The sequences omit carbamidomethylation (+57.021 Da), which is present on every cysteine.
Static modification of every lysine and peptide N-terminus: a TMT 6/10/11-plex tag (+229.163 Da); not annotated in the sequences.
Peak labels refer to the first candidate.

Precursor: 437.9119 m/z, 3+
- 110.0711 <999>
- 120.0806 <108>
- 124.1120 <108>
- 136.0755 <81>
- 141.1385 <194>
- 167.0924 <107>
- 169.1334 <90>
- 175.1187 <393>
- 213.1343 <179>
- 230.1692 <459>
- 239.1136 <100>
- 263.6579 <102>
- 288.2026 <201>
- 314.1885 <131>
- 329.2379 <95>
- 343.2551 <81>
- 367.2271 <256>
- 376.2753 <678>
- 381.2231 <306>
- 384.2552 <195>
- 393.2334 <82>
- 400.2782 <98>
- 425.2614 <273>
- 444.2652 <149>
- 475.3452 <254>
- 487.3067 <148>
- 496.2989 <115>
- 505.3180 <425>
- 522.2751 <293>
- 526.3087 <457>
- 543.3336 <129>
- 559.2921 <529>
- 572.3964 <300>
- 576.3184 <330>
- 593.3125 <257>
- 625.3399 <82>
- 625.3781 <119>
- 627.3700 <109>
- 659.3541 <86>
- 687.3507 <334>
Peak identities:
- 110.0711: imm H
- 175.1187: y1
- 213.1343: y3++
- 230.1692: cleaved tag
- 239.1136: TH internal
- 263.6579: y4++
- 288.2026: y2
- 329.2379: b1
- 425.2614: y3
- 444.2652: b2
- 526.3087: y4
- 559.2921: b3
- 625.3781: y5
- 659.3541: a4
- 687.3507: b4
Peptide call: VDDQVTHIR, probability 0.99
Mods: only the fixed ones
Theoretical neutral mass: 1310.7146 Da
Share of listed intensity explained: 47%
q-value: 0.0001
Taxon: Mus musculus

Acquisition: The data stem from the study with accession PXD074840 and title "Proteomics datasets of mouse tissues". Species of origin: Mus musculus. Tissue lysis in RIPA, acetone precipitation, trypsin digestion, TMT11plex labelling, ZIC-HILIC glycopeptide enrichment; Vanquish Neo nanoLC, Orbitrap Exploris 240, DDA stepped HCD. Experimental condition: strain: C57BL/6N; sex: male and female mixed in TMT set. The peptides come from proteins digested with trypsin. Spectra from Orbitrap Exploris 240, fragmentation method HCD.